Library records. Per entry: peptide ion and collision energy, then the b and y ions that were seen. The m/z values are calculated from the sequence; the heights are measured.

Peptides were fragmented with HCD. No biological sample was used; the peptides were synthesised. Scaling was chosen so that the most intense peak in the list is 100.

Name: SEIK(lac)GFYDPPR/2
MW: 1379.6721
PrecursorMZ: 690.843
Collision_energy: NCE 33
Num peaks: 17
175.119 15 y1
217.082 23 b2
272.172 3 y2
330.166 4 b3
369.224 100 y3
484.251 2 y4
526.264 3 y8^2+
530.282 2 b4
582.806 1 y9^2+
587.304 1 b5
647.315 2 y5
734.372 1 b6
794.383 6 y6
851.405 43 y7
1012.462 1 b8
1051.521 20 y8
1164.605 6 y9

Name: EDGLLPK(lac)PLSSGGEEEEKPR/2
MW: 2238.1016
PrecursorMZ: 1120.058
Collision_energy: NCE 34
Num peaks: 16
175.119 13 y1
245.077 7 b2
272.172 15 y2
302.098 31 b3
400.267 15 y3
415.182 15 b4
529.309 8 y4
658.352 11 y5
707.844 17 y13^2+
787.394 4 y6
807.902 7 y14^2+
1030.480 12 y9
1117.512 15 y10
1204.544 31 y11
1414.681 100 y13
1711.850 58 y15

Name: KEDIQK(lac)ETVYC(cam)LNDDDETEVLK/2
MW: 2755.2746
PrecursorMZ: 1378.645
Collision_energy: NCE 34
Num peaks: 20
147.113 57 y1
258.145 43 b2
260.197 67 y2
359.265 56 y3
373.172 100 b3
486.256 67 b4
488.308 56 y4
589.356 64 y5
614.314 51 b5
718.398 82 y6
814.430 61 b6
833.425 53 y7
943.473 89 b7
948.452 42 y8
1044.521 60 b8
1063.479 39 y9
1143.589 99 b9
1177.522 62 y10
1290.606 34 y11
1306.652 78 b10

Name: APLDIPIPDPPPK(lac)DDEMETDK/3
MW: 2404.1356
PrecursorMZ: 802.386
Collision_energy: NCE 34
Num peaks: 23
147.113 32 y1
169.097 13 b2
262.140 16 y2
282.181 10 b3
363.187 14 y3
397.208 45 b4
492.230 5 y4
510.292 53 b5
607.345 12 b6
623.271 9 y5
640.272 28 y10^2+
688.798 100 y11^2+
720.429 23 b7
737.324 67 y12^2+
752.313 6 y6
867.340 13 y7
932.509 42 b9
982.367 19 y8
1029.562 6 b10
1182.483 6 y9
1279.536 72 y10
1376.589 37 y11
1473.641 8 y12

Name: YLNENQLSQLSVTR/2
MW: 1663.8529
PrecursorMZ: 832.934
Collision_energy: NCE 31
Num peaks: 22
175.119 100 y1
276.167 38 y2
277.155 30 b2
375.235 17 y3
391.198 18 b3
462.267 36 y4
520.240 25 b4
634.283 13 b5
694.860 3 y12^2+
703.410 31 y6
762.342 2 b6
790.442 97 y7
875.426 26 b7
903.526 66 y8
962.458 42 b8
1031.584 35 y9
1145.627 41 y10
1203.600 5 b10
1274.670 23 y11
1388.713 20 y12
1389.701 16 b12
1490.749 4 b13